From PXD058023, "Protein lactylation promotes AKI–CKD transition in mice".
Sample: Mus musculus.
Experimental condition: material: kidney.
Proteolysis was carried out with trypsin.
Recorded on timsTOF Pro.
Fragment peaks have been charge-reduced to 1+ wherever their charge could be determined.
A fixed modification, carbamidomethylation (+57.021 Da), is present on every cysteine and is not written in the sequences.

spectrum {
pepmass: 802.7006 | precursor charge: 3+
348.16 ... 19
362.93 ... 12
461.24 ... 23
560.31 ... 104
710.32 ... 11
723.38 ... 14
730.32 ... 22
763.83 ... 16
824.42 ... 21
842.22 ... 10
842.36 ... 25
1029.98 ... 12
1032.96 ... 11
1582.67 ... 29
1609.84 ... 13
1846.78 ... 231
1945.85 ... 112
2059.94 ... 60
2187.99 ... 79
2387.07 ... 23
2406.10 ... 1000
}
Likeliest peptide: FAELVYTGFW(+31.99)HSPECEFVR (confidence 35%)
Observed mass: 2405.080 Da
Marked peaks:
2406.10	parent
1846.78	y14
1945.85	y15
560.31	b5
2187.99	y17
1582.67	y12
842.36	y13^2
461.24	b4
824.42	b7
723.38	b6
1029.98	y16^2